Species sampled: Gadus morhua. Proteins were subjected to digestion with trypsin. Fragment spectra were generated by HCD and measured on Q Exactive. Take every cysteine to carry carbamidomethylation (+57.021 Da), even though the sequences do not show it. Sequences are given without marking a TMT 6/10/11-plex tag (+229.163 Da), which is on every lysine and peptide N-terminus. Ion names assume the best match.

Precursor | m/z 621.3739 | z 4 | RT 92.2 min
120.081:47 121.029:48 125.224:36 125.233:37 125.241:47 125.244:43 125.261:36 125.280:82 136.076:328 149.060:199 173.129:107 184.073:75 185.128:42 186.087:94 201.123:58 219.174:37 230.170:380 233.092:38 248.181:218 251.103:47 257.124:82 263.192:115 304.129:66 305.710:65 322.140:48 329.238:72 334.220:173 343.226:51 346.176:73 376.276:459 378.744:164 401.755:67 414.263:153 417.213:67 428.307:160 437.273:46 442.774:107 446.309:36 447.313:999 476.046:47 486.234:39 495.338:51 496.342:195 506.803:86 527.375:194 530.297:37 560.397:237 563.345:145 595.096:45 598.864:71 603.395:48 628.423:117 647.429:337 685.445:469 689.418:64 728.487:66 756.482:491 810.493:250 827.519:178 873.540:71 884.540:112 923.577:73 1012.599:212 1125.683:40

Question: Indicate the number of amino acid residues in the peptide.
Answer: A total of 20 residues.

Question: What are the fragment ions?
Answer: {"376.276": "y1", "447.313": "y2", "560.397": "y3", "647.429": "y4", "810.493": "y5", "923.577": "y6", "329.238": "b1", "428.307": "b2", "527.375": "b3", "628.423": "b4", "685.445": "b5", "756.482": "b6", "827.519": "b7", "884.540": "b8", "1012.599": "b9", "1125.683": "b10", "728.487": "a6", "173.129": "int VT-CO", "185.128": "int IA", "186.087": "int GQ", "201.123": "int VT", "233.092": "int YS-H2O", "251.103": "int YS", "257.124": "int AGQ", "304.129": "int AYS-H2O", "322.140": "int AYS", "136.076": "immonium Y", "230.170": "whole tag"}

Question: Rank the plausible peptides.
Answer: VVVTGAAGQIAYSLLYSIAK 0.99

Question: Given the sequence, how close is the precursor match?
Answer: Calculation gives m/z 621.3726, hence an error of +2.1 ppm.

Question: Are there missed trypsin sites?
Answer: No site was missed.

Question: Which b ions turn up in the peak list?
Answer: b1, b2, b3, b4, b5, b6, b7, b8, b9 and b10.